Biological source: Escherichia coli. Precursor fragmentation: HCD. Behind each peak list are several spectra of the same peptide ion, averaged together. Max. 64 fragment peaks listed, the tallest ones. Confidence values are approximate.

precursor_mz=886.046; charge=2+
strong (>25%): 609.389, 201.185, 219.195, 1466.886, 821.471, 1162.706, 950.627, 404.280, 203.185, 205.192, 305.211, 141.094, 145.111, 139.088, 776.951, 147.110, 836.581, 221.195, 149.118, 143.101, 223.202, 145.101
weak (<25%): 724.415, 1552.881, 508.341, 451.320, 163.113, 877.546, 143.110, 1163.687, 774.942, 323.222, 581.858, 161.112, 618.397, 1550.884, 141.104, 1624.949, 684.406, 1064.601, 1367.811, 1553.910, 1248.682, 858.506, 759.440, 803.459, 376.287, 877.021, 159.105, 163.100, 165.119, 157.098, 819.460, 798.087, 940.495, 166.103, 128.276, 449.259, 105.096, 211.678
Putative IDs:
1. (itraq8)-VK(itraq8)NPN(deam)TGK(itraq8) 99%
Modified residues: an iTRAQ 8-plex tag on the N-terminus, an iTRAQ 8-plex tag on K2, deamidation on N5 and an iTRAQ 8-plex tag on K8
Formula: C57[13C]21H135N20[15N]3O22
Monoisotopic mass: 1770.0768 Da
Explained intensity: 35%
Bond coverage: 7 of 7
From protein: Isocitrate dehydrogenase [NADP] (icd, P08200)
Protein positions: 266-273
Species: Escherichia coli
Residues whose order the peaks leave open: none
Interpreted peaks: 451.320 y1; 508.341 y2; 609.389 y3; 724.415 y4; 821.471 y5; 1367.811 y7; 684.406 y7²⁺; 404.280 b1; 836.581 b2; 950.627 b3; 1162.706 b5; 581.858 b5²⁺; 803.459 y5-H2O; 376.287 a1; 759.440 internal-K(itraq8)NPN(deam); 305.211 cleaved tag